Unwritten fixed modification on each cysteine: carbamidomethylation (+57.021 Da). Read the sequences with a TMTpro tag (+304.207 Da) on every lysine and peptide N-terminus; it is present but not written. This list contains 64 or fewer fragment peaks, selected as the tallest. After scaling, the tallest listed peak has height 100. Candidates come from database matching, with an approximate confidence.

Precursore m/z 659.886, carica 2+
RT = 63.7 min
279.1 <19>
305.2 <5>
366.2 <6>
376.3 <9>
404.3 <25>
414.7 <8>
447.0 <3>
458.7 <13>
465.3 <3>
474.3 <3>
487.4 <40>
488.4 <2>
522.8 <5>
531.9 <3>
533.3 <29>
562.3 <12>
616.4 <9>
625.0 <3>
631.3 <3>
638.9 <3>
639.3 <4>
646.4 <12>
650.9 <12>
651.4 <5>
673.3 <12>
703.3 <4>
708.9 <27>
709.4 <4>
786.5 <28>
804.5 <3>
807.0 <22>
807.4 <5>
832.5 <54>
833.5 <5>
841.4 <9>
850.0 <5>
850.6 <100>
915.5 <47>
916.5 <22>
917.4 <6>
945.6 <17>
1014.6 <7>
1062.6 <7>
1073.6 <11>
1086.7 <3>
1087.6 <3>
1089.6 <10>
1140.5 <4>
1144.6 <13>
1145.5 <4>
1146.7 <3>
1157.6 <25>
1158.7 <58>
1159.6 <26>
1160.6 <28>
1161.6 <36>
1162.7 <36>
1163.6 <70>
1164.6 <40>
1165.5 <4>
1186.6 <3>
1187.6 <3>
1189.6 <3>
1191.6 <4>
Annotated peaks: a1 = 376.3, b1 = 404.3, y8++ = 458.7, y4 = 487.4, y4 isotope = 488.4, b2 = 533.3, y5 = 616.4, b3 = 646.4, precursor-H2O++ = 650.9, y6 = 673.3, b4 = 703.3, y7 = 786.5, a5 = 804.5, b5 = 832.5, b5 isotope = 833.5, y8 = 915.5, y8 isotope = 916.5, b6 = 945.6, b7 = 1073.6, b8 = 1144.6, b8 isotope = 1145.5
Suggested sequence: VELGEIQAR, probability 0.99
Modified residues: only the fixed ones | Formula: C51[13C]7H100N14[15N]2O18 | Intensity explained: 37% | Backbone bonds with an ion: 8 of 8 | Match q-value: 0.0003 | Measured neutral mass: 1317.757 Da

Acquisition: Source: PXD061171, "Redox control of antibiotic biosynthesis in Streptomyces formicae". The analysed material came from Streptomyces formicae. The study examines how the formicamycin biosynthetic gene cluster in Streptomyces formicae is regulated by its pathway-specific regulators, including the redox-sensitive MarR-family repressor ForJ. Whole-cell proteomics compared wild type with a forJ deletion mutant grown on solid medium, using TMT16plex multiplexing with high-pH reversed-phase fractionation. The sample: material: whole-cell biomass; medium: SFM agar; time: 5 days growth. Proteins were digested with trypsin. MS2 spectra: CID, acquired on Orbitrap Eclipse. Fragments were measured at unit resolution, so match them within 0.5 m/z.